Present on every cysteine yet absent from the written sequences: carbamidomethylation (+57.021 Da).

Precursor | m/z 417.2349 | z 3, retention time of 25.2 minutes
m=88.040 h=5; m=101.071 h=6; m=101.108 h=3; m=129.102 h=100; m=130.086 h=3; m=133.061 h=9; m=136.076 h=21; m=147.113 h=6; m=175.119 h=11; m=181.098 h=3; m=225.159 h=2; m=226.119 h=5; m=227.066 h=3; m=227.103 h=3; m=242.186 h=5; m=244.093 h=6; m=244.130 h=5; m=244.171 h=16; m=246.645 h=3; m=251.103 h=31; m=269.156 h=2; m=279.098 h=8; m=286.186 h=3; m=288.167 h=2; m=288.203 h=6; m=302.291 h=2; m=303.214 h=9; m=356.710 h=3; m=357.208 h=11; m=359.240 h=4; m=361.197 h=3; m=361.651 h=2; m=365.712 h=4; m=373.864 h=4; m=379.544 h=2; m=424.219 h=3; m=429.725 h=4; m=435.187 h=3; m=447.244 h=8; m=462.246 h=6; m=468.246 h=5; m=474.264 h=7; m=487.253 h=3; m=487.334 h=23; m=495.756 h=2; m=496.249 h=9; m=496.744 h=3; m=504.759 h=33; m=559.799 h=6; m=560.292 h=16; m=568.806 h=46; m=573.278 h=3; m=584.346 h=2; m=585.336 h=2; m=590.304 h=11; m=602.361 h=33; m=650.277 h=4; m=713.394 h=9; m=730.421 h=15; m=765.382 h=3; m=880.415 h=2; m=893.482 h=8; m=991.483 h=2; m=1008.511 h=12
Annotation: 147.113: y1; 303.214: y2; 487.334: y4; 244.171: y4++; 602.361: y5; 730.421: y6; 365.712: y6++; 893.482: y7; 447.244: y7++; 1008.511: y8; 504.759: y8++; 568.806: y9++; 242.186: b2; 129.102: y1-H2O; 130.086: y1-NH3; 286.186: y2-NH3; 584.346: y5-H2O; 585.336: y5-NH3; 713.394: y6-NH3; 356.710: y6-H2O++; 991.483: y8-NH3; 495.756: y8-H2O++; 496.249: y8-NH3++; 559.799: y9-H2O++; 560.292: y9-NH3++; 225.159: b2-NH3; 244.093: internal-QD; 244.130: internal-KD; 251.103: internal-DY-CO; 279.098: internal-DY; 88.040: Imm-D; 101.071: Imm-Q; 101.108: Imm-K; 136.076: Imm-Y
Candidate: IKDYQDAIRK 0.99
Mods: none | Formula: C55H92N16O17 | Monoisotopic mass: 1248.6826 Da | Precursor error: +0.2 ppm | Intensity explained: 77% | Bond coverage: 8 of 9 | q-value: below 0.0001 | Precursor neutral mass: 1248.683 Da | Residues the ladder does not order: A7-I8

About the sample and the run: Taxonomy: Ectocarpus siliculosus. The study surveys histone post-translational modifications in the brown alga Ectocarpus by mass spectrometry of gel-purified histones. It combines this census with ChIP-seq and RNA-seq of sporophyte and gametophyte generations to relate histone marks to generation-biased gene expression. The deposited runs are identification runs. The peptides result from digestion with trypsin. The fragmentation method was HCD, and the measurements were made on Q Exactive HF-X.